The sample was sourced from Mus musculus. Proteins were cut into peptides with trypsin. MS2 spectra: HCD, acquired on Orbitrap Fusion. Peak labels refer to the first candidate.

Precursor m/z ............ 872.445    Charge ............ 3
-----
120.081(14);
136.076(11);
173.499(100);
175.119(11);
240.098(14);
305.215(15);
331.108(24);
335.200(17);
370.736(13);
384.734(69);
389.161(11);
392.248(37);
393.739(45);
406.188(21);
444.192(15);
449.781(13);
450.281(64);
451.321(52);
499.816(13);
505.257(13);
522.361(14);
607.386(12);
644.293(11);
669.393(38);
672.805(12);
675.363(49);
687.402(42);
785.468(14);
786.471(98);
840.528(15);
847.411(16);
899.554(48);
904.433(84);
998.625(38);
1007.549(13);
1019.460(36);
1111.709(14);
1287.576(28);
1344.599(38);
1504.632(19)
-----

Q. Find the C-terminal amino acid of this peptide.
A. Arginine, i.e. R.

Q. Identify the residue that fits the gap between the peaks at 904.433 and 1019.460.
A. The residue mass of asparagine (N) with deamidation is 115.027, which matches the gap of 115.027.

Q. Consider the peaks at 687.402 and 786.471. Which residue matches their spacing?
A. Measured gap 99.069 versus residue mass 99.068: a match to valine (V).

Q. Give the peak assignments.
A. 175.119 (y1), 305.215 (tag ion), 389.161 (y3-17), 392.248 (b1), 406.188 (y3), 505.257 (y4), 607.386 (internal PPTVLV), 644.293 (y13(2+)), 669.393 (b4-18), 672.805 (y14(2+)), 675.363 (y6), 687.402 (b4), 786.471 (b5), 847.411 (y8), 899.554 (b6), 904.433 (y9), 998.625 (b7), 1019.460 (y10), 1111.709 (b8), 1287.576 (y13), 1344.599 (y14), 1504.632 (y15)

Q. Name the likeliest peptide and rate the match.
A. (tmtpro)-SPPTVLVIC(cam)GPGNN(deam)GGDGLVC(cam)AR - 98%

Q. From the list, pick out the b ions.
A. b1, b4, b5, b6, b7 and b8.

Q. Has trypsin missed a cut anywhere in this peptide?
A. Zero.

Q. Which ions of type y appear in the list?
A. y1, y3, y4, y6, y8, y9, y10, y13, y14 and y15.